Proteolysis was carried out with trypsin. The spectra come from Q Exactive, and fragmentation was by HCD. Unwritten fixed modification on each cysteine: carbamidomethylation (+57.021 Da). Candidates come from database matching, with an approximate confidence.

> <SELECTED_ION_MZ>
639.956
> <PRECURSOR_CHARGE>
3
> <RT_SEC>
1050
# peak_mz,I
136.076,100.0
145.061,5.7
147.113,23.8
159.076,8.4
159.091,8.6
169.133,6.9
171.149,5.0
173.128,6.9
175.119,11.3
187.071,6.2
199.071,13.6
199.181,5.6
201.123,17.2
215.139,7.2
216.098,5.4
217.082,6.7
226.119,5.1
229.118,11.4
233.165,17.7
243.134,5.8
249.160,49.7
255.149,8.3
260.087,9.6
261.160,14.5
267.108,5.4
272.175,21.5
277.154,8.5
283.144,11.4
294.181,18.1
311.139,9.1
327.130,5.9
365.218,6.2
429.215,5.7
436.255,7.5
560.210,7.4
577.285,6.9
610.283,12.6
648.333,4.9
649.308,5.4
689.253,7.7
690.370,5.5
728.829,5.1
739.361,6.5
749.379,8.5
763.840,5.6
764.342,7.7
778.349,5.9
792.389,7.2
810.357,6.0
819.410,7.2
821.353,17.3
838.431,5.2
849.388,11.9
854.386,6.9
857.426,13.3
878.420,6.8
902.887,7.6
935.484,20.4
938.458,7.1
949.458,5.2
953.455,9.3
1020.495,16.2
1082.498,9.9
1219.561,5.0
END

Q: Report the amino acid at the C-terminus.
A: K (lysine).

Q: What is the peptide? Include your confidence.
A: LYDGSYHEVDSSEAAFK
Certainty: almost certain

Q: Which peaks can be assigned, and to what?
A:
mz,ion
147.113,y1 +K
294.181,y2 +F
365.218,y3 +A
436.255,y4 +A
739.361,y7 +SSE
854.386,y8 +D
953.455,y9 +V
1082.498,y10 +E
1219.561,y11 +H
610.283,y11 2+
763.840,y14 2+ +GSY
821.353,y15 2+ +D
902.887,y16 2+ +Y
277.154,b2 +LY
249.160,a2
145.061,internal-GS
199.071,internal-SE-H2O
201.123,internal-EV-CO
217.082,internal-SE
229.118,internal-EV
260.087,internal-DGS
267.108,internal-HE
136.076,immonium Y
764.342,y14 2+ isotope

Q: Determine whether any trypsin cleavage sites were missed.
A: It has none.

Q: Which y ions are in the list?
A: y1, y2, y3, y4, y7, y8, y9, y10, y11, y14, y15 and y16.

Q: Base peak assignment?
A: Peak m/z 136.076 -> immonium Y: the immonium ion of tyrosine.